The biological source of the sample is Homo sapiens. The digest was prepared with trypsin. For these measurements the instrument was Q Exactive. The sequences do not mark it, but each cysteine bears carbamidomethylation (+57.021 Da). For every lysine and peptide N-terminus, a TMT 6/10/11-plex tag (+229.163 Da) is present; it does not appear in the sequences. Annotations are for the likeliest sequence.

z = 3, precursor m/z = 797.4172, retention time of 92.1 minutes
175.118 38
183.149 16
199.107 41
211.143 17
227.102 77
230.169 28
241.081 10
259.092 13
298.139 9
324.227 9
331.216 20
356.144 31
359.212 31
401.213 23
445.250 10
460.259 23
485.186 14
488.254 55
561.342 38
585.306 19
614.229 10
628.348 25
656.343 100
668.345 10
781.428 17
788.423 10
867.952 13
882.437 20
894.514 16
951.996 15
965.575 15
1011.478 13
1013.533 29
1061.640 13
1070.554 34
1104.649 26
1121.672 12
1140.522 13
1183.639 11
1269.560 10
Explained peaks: 175.118 [y1 +R], 401.213 [y3 +PE], 1121.672 [y9], 561.342 [y9²⁺], 867.952 [y14²⁺], 951.996 [y16²⁺ +PA], 359.212 [b1 +E], 488.254 [b2 +E], 585.306 [b3 +P], 656.343 [b4 +A], 882.437 [b6 +PE], 1011.478 [b7 +E], 1140.522 [b8 +E], 1269.560 [b9 +E], 668.345 [y5-NH3], 781.428 [y6-NH3], 894.514 [y7-NH3], 1104.649 [y9-NH3], 331.216 [a1], 460.259 [a2], 628.348 [a4], 183.149 [PL-CO internal], 199.107 [EP-CO internal], 211.143 [PL internal], 227.102 [EP internal], 241.081 [EE-H2O internal], 259.092 [EE internal], 298.139 [EPA internal], 324.227 [PLL internal], 356.144 [PEE internal], 485.186 [PEEE internal], 614.229 [PEEEE internal], 230.169 [cleaved tag]
Putative peptide: EEPAPEEEEPLLLQRPER, confident
Precursor mass error: -1.3 ppm; Explained intensity: 87%; Bonds covered: 10 of 17; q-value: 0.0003; Protein: U3 small nucleolar RNA-associated protein 14 homolog A (UTP14A, Q9BVJ6); Protein positions: 490-507; Organism: Homo sapiens; Stretches of unproven order: P5-E6, P10-R15, P16-E17